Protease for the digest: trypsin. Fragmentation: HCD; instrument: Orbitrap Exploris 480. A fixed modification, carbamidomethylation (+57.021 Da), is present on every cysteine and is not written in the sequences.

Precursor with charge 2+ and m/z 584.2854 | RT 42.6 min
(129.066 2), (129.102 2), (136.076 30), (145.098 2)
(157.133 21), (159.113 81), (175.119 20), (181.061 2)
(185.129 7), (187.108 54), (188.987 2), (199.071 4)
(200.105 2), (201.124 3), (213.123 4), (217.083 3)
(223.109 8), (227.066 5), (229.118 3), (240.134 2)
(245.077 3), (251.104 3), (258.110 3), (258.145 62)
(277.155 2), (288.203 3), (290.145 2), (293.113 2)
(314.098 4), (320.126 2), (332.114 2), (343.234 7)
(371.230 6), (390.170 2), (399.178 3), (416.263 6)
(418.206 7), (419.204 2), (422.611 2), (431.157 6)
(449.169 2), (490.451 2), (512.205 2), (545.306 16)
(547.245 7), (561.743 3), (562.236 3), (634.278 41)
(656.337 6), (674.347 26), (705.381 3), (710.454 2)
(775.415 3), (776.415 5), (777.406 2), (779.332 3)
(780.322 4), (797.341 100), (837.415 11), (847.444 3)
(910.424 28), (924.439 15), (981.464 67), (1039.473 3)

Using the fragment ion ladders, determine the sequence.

Precursor m/z = 584.2854, charge = 2+, neutral mass = 1166.556 Da.

y series, read from the C-terminus, beginning at water plus a proton (19.018):
y1 175.119: +156.101 = R
y2 290.145: +115.026 = D
y3 418.206: +128.061 = Q
y4 547.245: +129.039 = E
y5 634.278: +87.033 = S
y6 797.341: +163.063 = Y
y7 910.424: +113.083 = L/I
y8 981.464: +71.040 = A
From the last y ion up to MH+: 186.10 = perhaps S + V (order unknown)

b series (read from the N-terminus; start 1.007, a proton):
b2 187.108: +186.101 = perhaps S + V (order unknown)
b3 258.145: +71.037 = A
b4 371.230: +113.085 = L/I

That gives {186.101}ALYSEQDR; these steps do not settle the rest. Leu and Ile weigh the same, so both are written L.

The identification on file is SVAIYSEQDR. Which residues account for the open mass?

186.101 Da is SV, whose residues add up to 186.100.
Whole peptide: calculated 1166.557 Da, measured 1166.556.

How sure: near certain
Fragment matches: 136.076: Imm-Y, 157.133: internal AI-CO, 159.113: a2, 175.119: y1, 185.129: internal AI, 187.108: b2, 199.071: internal SE-H2O, 217.083: internal SE, 223.109: internal YS-CO, 240.134: b3-H2O, 251.104: internal YS, 258.110: internal EQ, 258.145: b3, 277.155: internal IY, 290.145: y2, 343.234: a4, 371.230: b4, 390.170: y6-H2O²⁺, 399.178: y6²⁺, 418.206: y3, 547.245: y4, 634.278: y5, 779.332: y6-H2O, 780.322: y6-NH3, 797.341: y6, 910.424: y7, 981.464: y8